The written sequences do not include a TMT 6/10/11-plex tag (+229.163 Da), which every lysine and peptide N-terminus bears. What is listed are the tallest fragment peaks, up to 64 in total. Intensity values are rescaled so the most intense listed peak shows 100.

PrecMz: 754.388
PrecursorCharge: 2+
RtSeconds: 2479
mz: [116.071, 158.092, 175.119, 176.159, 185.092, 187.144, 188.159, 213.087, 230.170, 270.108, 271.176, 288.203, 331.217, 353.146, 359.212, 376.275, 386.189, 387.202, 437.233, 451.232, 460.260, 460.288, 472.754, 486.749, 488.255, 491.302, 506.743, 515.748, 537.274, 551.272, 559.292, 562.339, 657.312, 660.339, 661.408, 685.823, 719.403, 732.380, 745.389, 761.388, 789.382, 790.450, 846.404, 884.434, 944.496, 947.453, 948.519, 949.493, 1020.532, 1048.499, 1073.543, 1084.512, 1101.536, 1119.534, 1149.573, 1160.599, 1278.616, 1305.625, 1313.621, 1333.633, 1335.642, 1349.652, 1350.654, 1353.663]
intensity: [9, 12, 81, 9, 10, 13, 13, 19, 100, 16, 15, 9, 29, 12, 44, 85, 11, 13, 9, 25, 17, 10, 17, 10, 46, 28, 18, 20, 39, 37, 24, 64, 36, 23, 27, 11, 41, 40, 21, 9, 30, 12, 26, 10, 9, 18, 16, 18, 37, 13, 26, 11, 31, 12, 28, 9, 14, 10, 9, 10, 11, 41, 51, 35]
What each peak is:
175.119 y1 +R
288.203 y2 +L
460.288 y4 +AT
719.403 y7 +GTT
949.493 y9 +TE
1020.532 y10 +A
1149.573 y11 +E
359.212 b1 +E
488.255 b2 +E
559.292 b3 +A
660.339 b4 +T
789.382 b5 +E
846.404 b6 +G
947.453 b7 +T
1048.499 b8 +T
1119.534 b9 +A
158.092 y1-17
271.176 y2-17
331.217 a1
460.260 a2
761.388 a5
745.389 precursor-18^2
230.170 tag ion
Proposed peptides:
  EEATEGTTATLR: almost certain
PTMs: only the fixed ones
Molecular formula: C59[13C]4H107N16[15N]O25
Theoretical neutral mass: 1506.7729 Da
Cleavages seen: 11 of 11
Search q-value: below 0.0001
Source protein: Obscurin (OBSCN, A0A9L0SKN7)
Precursor neutral mass: 1506.761 Da
Apparently also in the isolation window: QREEQAEPDGTEVADK, 3+, precursor 754.05. Ions: y1 376.275, y2 491.302, y3 562.339, y4 661.408, y5 790.450, y7 948.519, y9 1160.599

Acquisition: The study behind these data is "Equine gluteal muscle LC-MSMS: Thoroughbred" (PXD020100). The specimen is from Equus caballus. Recorded for this sample: strain: Thoroughbred; material: gluteus medius muscle; mixed groups: 5 RER-susceptible and 5 control horses in one TMT11 multiplex. Digest: trypsin. Spectrometer: Q Exactive HF.